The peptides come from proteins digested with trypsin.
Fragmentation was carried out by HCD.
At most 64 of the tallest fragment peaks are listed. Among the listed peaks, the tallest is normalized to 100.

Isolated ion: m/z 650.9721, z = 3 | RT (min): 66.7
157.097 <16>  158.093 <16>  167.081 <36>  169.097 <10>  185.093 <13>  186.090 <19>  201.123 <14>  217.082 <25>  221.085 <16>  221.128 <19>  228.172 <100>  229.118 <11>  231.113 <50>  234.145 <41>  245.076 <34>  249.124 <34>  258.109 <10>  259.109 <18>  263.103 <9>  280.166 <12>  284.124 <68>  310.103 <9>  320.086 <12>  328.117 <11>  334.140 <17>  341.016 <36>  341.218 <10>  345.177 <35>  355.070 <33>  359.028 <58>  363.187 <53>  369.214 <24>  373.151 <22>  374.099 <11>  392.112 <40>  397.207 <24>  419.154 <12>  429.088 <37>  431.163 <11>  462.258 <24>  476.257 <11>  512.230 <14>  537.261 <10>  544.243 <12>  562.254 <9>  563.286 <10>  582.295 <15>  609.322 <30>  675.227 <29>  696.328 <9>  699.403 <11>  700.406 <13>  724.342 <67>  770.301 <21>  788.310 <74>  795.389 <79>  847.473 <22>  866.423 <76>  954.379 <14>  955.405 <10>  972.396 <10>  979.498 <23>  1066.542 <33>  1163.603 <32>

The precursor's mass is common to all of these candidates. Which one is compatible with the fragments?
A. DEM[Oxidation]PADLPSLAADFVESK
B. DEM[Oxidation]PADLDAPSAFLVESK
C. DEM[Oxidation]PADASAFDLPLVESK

Candidate A, DEM[Oxidation]PADLPSLAADFVESK.

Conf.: very strong, 99%
Annotation:
int PS-CO: 157.10
int PS-H2O: 167.08
int PA: 169.10
int PS: 185.09
int SL: 201.12
a2: 217.08
int DL: 229.12
y2: 234.15
b2: 245.08
int AAD: 258.11
int DF: 263.10
int PAD: 284.12
int ADF: 334.14
y3-H2O: 345.18
y3: 363.19
int PSLA: 369.21
b3-H2O: 374.10
b3: 392.11
int PADL: 397.21
y4: 462.26
y11(2+): 582.30
y5: 609.32
b6: 675.23
y6: 724.34
b7-H2O: 770.30
b7: 788.31
y7: 795.39
y8: 866.42
b9-H2O: 954.38
b9: 972.40
y9: 979.50
y10: 1066.54
y11: 1163.60